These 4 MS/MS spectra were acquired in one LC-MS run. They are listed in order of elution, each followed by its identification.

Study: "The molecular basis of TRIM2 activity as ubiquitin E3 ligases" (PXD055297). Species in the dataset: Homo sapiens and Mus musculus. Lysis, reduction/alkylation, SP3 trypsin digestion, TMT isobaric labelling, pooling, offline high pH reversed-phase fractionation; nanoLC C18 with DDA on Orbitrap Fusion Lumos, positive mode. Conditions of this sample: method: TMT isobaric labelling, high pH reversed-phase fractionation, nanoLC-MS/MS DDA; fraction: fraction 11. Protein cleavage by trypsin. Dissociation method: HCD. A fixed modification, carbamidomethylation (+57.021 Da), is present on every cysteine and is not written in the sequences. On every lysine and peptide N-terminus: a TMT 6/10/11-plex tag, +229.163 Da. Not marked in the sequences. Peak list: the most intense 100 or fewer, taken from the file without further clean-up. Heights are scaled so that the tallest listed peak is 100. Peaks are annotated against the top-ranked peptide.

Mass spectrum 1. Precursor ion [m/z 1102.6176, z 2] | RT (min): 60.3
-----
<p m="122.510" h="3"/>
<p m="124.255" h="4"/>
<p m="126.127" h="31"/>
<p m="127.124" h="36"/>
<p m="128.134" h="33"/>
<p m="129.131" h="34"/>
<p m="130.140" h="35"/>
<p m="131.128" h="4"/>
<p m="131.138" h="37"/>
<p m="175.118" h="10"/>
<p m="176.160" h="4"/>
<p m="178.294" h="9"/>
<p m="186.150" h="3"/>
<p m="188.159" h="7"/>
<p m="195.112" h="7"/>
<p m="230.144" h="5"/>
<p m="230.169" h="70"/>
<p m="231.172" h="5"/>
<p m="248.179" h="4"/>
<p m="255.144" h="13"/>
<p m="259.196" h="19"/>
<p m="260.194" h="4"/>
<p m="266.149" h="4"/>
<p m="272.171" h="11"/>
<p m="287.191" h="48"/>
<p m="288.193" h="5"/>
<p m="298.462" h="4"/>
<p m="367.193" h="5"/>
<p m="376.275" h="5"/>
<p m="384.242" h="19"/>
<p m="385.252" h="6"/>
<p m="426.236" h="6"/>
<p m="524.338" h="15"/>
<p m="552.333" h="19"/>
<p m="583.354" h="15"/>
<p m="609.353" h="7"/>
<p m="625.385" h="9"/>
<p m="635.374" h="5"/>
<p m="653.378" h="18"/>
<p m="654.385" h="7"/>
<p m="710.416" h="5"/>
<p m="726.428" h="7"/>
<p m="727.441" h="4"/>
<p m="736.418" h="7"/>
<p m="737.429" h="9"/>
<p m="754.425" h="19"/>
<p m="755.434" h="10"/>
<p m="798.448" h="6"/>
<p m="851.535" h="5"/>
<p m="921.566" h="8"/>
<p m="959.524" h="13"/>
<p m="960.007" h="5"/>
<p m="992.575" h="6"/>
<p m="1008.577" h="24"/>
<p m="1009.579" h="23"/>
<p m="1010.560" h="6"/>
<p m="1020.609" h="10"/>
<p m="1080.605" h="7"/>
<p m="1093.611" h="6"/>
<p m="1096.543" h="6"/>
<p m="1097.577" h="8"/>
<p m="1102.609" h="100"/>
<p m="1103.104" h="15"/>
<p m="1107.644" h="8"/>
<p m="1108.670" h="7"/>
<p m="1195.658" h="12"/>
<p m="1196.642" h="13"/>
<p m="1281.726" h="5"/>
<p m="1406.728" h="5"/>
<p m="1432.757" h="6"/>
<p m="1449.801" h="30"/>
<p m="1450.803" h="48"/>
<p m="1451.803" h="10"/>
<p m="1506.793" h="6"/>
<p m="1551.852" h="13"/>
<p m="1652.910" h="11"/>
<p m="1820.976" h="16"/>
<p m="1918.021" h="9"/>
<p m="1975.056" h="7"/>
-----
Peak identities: {"175.118": "y1", "272.171": "y2", "385.252": "y3", "583.354": "y5", "798.448": "y8", "1008.577": "y10", "1107.644": "y11", "1281.726": "y13", "1449.801": "y15", "287.191": "b1", "384.242": "b2", "552.333": "b4", "653.378": "b5", "754.425": "b6", "1195.658": "b11", "255.144": "y2-NH3", "1432.757": "y15-NH3", "635.374": "b5-H2O", "736.418": "b6-H2O", "259.196": "a1", "524.338": "a4", "625.385": "a5", "726.428": "a6", "1093.611": "parent-NH3 2+", "195.112": "PP internal", "266.149": "PPA internal", "426.236": "PLGAS internal", "230.169": "cleaved tag", "126.127": "reporter ion", "127.124": "reporter ion", "128.134": "reporter ion", "129.131": "reporter ion", "130.140": "reporter ion", "131.138": "reporter ion", "231.172": "cleaved tag isotope", "288.193": "b1 isotope", "654.385": "b5 isotope", "755.434": "b6 isotope", "1009.579": "y10 isotope", "1450.803": "y15 isotope", "1451.803": "y15 2nd isotope"}
Peptide matches: {"GPPATTPASSVPLGASPTLPR at M+1": "high"}

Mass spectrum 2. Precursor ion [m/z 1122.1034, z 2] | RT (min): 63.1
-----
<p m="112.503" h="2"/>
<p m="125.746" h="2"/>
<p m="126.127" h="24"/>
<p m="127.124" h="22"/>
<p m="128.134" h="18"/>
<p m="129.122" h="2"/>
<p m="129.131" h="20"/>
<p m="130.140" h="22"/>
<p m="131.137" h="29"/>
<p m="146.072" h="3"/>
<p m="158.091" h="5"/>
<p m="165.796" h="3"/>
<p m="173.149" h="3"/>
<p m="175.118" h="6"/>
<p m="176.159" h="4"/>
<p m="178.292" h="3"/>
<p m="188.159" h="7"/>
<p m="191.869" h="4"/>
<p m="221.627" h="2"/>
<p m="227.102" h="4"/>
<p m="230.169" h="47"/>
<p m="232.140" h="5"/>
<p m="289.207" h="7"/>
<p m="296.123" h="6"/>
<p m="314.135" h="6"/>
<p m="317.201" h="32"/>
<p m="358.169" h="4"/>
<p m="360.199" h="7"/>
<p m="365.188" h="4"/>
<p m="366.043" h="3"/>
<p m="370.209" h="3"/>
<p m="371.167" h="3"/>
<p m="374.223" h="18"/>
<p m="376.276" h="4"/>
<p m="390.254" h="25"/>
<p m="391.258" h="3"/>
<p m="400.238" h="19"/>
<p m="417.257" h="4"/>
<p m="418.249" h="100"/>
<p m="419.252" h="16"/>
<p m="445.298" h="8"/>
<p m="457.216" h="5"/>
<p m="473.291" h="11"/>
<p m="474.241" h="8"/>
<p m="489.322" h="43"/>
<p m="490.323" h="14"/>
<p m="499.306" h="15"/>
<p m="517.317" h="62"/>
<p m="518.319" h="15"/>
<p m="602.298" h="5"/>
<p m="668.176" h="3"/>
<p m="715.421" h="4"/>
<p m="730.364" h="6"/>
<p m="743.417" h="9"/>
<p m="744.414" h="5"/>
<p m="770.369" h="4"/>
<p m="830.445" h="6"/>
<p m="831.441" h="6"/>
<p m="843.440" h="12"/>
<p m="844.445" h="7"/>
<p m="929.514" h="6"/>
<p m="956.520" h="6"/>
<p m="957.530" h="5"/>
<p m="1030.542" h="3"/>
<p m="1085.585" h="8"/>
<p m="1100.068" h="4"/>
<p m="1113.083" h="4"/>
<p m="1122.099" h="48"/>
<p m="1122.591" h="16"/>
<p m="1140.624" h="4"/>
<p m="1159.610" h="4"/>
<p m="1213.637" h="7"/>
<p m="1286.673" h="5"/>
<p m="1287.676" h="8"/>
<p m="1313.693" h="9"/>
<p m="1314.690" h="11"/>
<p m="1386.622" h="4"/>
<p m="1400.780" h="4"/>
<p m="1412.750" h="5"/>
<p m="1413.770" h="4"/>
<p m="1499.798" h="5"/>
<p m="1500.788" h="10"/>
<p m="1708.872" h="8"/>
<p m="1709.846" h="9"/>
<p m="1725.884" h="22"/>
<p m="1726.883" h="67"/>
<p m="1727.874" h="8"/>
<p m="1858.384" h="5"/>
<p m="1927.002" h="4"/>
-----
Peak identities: {"175.118": "y1", "232.140": "y2", "360.199": "y3", "474.241": "y4", "602.298": "y5", "730.364": "y6", "843.440": "y7", "956.520": "y8", "1313.693": "y11", "1412.750": "y12", "1499.798": "y13", "1725.884": "y15", "317.201": "b1", "418.249": "b2", "517.317": "b3", "743.417": "b5", "830.445": "b6", "929.514": "b7", "1286.673": "b10", "158.091": "y1-NH3", "457.216": "y4-NH3", "1708.872": "y15-NH3", "400.238": "b2-H2O", "499.306": "b3-H2O", "289.207": "a1", "390.254": "a2", "489.322": "a3", "715.421": "a5", "1113.083": "parent-NH3 2+", "227.102": "PE internal", "296.123": "PES-H2O internal", "314.135": "PES internal", "358.169": "TQQ internal", "370.209": "QQI internal", "371.167": "QQN internal", "230.169": "cleaved tag", "126.127": "reporter ion", "127.124": "reporter ion", "128.134": "reporter ion", "129.131": "reporter ion", "130.140": "reporter ion", "131.137": "reporter ion", "391.258": "a2 isotope", "419.252": "b2 isotope", "490.323": "a3 isotope", "518.319": "b3 isotope", "744.414": "b5 isotope", "831.441": "b6 isotope", "844.445": "y7 isotope", "957.530": "y8 isotope", "1287.676": "b10 isotope", "1314.690": "y11 isotope", "1726.883": "y15 isotope", "1727.874": "y15 2nd isotope"}
Peptide matches: {"STVPESVTQQILQQNQGR at M+1": "high"}

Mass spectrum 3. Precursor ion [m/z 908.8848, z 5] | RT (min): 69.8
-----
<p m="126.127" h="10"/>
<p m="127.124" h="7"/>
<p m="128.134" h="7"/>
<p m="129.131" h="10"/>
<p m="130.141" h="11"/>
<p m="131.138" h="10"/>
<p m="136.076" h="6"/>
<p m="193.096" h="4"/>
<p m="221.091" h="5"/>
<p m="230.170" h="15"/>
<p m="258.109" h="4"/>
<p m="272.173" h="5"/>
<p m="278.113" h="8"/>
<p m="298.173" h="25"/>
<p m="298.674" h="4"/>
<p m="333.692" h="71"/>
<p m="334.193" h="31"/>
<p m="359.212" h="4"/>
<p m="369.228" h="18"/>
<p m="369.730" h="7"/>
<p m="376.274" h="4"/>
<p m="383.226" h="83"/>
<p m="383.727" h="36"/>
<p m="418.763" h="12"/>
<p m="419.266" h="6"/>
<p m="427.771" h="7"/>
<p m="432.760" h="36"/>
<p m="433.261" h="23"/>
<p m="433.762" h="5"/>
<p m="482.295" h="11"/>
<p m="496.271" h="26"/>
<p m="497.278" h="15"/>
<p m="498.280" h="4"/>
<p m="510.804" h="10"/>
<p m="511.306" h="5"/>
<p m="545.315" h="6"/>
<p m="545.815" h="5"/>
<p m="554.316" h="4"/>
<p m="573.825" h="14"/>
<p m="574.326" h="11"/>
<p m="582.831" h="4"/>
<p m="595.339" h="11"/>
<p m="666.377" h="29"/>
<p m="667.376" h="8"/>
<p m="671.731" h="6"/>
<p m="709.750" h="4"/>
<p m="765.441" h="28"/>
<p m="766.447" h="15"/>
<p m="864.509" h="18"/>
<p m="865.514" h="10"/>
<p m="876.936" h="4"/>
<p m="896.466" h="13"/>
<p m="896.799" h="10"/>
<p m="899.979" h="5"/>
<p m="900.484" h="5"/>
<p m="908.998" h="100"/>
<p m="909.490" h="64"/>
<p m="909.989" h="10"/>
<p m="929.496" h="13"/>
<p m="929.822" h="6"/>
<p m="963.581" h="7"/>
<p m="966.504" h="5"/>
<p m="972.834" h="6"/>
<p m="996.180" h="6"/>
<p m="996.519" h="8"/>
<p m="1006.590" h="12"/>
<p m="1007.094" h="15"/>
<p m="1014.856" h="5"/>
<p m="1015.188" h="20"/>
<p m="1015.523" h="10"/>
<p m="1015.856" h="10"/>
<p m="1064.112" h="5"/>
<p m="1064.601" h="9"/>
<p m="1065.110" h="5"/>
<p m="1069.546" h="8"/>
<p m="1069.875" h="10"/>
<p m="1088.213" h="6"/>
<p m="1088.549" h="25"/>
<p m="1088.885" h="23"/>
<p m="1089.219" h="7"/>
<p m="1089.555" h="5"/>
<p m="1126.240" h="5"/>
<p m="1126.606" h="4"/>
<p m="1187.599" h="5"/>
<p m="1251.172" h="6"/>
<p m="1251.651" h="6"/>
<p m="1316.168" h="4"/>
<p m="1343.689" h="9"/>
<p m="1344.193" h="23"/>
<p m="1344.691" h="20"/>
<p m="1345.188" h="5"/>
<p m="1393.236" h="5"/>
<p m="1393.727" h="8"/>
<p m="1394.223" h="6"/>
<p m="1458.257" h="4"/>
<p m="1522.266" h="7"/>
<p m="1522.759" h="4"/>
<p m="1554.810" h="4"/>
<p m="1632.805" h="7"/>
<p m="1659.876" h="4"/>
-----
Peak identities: {"272.173": "y2", "427.771": "y5 2+", "1006.590": "y13 2+", "1064.112": "y14 2+", "709.750": "y14 3+", "1343.689": "y19 2+", "1393.236": "y20 2+", "1014.856": "y23 3+", "1088.213": "y25 3+", "359.212": "b1", "496.271": "b2", "595.339": "b3", "298.173": "b3 2+", "666.377": "b4", "333.692": "b4 2+", "765.441": "b5", "383.226": "b5 2+", "864.509": "b6", "432.760": "b6 2+", "963.581": "b7", "482.295": "b7 2+", "510.804": "b8 2+", "554.316": "b9 2+", "582.831": "b10 2+", "996.180": "b25 3+", "545.315": "b9-H2O 2+", "573.825": "b10-H2O 2+", "193.096": "GY-CO internal", "221.091": "GY internal", "258.109": "QE internal", "278.113": "GYG internal", "136.076": "imm(Y)", "230.170": "cleaved tag", "126.127": "reporter ion", "127.124": "reporter ion", "128.134": "reporter ion", "129.131": "reporter ion", "130.141": "reporter ion", "131.138": "reporter ion", "298.674": "b3 2+ isotope", "334.193": "b4 2+ isotope", "383.727": "b5 2+ isotope", "433.261": "b6 2+ isotope", "433.762": "b6 2+ 2nd isotope", "497.278": "b2 isotope", "498.280": "b2 2nd isotope", "511.306": "b8 2+ isotope", "545.815": "b9-H2O 2+ isotope", "574.326": "b10-H2O 2+ isotope", "667.376": "b4 isotope", "766.447": "b5 isotope", "865.514": "b6 isotope", "996.519": "b25 3+ isotope", "1007.094": "y13 2+ isotope", "1015.188": "y23 3+ isotope", "1015.523": "y23 3+ 2nd isotope", "1015.856": "y23 3+ 3rd isotope", "1088.549": "y25 3+ isotope", "1088.885": "y25 3+ 2nd isotope", "1089.219": "y25 3+ 3rd isotope", "1344.193": "y19 2+ isotope", "1344.691": "y19 2+ 2nd isotope", "1345.188": "y19 2+ 3rd isotope", "1393.727": "y20 2+ isotope", "1394.223": "y20 2+ 2nd isotope"}
Peptide matches: {"EHVAVVVGSGIGYGAEVGEEEDDKTSLLQEEKPQPR at M+1": "high"}

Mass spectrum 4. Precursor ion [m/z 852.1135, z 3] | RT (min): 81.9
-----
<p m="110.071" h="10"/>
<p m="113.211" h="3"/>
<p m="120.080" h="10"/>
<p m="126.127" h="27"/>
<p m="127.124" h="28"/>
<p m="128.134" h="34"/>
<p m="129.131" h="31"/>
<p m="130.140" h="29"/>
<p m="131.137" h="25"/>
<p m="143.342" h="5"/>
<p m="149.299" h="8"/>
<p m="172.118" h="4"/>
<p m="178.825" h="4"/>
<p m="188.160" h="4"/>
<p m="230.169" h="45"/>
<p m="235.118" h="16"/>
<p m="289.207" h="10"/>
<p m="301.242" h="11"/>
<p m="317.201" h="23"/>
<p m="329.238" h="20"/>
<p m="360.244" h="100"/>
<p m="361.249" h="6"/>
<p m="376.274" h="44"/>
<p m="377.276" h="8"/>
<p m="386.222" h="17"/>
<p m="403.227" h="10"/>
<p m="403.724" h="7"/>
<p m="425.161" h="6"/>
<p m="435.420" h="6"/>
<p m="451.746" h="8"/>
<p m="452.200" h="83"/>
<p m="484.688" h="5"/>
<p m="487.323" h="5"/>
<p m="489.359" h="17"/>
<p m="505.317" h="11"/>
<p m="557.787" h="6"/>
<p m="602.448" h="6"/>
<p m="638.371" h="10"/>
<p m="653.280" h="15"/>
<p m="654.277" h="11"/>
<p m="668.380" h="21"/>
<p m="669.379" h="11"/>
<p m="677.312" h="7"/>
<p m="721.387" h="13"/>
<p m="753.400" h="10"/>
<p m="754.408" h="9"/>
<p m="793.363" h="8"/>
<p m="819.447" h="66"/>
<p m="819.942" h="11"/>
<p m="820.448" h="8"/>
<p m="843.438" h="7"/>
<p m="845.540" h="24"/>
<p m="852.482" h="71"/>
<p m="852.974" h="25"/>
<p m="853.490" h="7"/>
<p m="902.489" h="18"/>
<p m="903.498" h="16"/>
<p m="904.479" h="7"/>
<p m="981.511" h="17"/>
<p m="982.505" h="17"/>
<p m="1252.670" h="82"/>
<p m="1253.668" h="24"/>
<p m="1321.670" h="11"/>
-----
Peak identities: {"376.274": "y1", "505.317": "y2", "668.380": "y3", "403.227": "y4 2+", "902.489": "y5", "451.746": "y5 2+", "557.787": "y7 2+", "329.238": "b1", "638.371": "b4", "753.400": "b5", "981.511": "b7", "301.242": "a1", "653.280": "PPDDLD internal", "110.071": "imm(H)", "120.080": "imm(F)", "230.169": "cleaved tag", "126.127": "reporter ion", "127.124": "reporter ion", "128.134": "reporter ion", "129.131": "reporter ion", "130.140": "reporter ion", "131.137": "reporter ion", "377.276": "y1 isotope", "669.379": "y3 isotope", "754.408": "b5 isotope", "903.498": "y5 isotope"}
Peptide matches: {"VPPDDLDLFPTPDPHYEK at M+1": "high"}